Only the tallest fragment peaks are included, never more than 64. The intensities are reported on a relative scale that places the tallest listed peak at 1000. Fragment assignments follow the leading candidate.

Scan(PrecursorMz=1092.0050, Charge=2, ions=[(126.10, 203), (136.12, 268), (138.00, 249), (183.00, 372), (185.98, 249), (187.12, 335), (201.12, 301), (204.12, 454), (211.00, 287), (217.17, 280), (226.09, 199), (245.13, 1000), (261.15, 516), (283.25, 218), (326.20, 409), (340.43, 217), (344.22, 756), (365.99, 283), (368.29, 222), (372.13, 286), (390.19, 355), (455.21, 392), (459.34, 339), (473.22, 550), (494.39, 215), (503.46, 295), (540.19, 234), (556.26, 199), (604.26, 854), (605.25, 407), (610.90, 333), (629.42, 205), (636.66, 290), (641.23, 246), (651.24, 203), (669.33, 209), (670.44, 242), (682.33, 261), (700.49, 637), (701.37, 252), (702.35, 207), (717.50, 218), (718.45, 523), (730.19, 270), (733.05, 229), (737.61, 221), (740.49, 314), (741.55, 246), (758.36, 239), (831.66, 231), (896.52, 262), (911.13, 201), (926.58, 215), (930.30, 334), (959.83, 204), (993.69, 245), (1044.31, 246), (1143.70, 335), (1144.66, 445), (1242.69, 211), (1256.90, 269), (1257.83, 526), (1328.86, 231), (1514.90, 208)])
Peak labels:
187.12,y2-17
201.12,a2
204.12,y2
211.00,b2-18
261.15,y3
326.20,b3-18
344.22,b3
372.13,y4-18
390.19,y4
455.21,b4-18
473.22,b4
503.46,y5
604.26,y6
605.25,y6+i
669.33,b6-18
717.50,y7
758.36,b7
1143.70,y11-98
Peptide call: EVDEVDAALS[+79.9663]DLEITLEGGK (0.90); else EVDEVDAALSDLEIT[+79.9663]LEGGK (0.10)
Localization is not certain.
Modifications: phosphorylation on S10 | Molecular formula: C89H148N21O40P | Monoisotopic mass: 2181.9930 Da | Intensity explained: 35% | Bonds covered: 9 of 19 | Source protein: Fermitin family homolog 2 (FERMT2, Q96AC1) | Residues: 342-361 | Organism: Homo sapiens | Order not fixed by the main ion series: E1-D3, V5-A7, A8-E13, G19-K20

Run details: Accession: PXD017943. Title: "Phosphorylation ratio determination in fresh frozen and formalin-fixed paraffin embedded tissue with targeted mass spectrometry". The sample was prepared from Homo sapiens. Experimental condition: material: fresh frozen brain tissue; clinical group: glioblastoma multiforme. For these measurements the instrument was Orbitrap Fusion Lumos. Fragment masses are of low resolution, good to about 0.5 m/z.